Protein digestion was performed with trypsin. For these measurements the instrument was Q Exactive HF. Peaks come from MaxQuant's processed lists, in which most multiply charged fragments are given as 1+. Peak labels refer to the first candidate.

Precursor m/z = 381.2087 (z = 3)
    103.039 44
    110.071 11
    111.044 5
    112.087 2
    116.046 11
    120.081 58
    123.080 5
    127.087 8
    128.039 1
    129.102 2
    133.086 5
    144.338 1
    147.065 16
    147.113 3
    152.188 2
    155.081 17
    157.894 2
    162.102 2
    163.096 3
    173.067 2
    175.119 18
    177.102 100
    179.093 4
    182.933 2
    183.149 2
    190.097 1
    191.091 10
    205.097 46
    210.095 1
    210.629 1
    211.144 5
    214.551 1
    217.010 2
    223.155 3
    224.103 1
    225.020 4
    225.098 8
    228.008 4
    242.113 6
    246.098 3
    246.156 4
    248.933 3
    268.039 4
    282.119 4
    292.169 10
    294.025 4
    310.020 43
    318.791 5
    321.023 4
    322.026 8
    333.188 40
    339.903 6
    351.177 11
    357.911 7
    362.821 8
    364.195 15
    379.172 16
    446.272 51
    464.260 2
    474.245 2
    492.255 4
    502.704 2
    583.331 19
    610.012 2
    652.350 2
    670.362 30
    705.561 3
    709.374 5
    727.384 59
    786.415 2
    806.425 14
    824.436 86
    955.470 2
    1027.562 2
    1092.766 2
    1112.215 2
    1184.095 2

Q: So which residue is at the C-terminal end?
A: R, that is, arginine.

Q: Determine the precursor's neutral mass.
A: In daltons, 1140.604, from (m/z − 1.00728) × 3.

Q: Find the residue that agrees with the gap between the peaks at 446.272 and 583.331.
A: The separation is 137.059, consistent with histidine (H) at residue mass 137.059.

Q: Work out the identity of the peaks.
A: y1 = 175.119; y2 = 246.156; y3 = 333.188; y4 = 446.272; y5 = 583.331; y5(2+) = 292.169; y6 = 670.362; y7 = 727.384; y7(2+) = 364.195; y8 = 824.436; b2 = 205.097; y6-H2O = 652.350; y7-H2O = 709.374; y8-H2O = 806.425; a2 = 177.102; int. PG-CO = 127.087; int. PG = 155.081; int. IP-CO = 183.149; int. IP = 211.144; int. PGS-H2O = 224.103; int. SH = 225.098; int. PGS = 242.113; int. GSH = 282.119; int. PGSH = 379.172; int. PGSHI = 492.255; H immonium = 110.071; R-NH3 immonium = 112.087; F immonium = 120.081

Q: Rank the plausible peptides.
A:
- GFIPGSHISAR - firm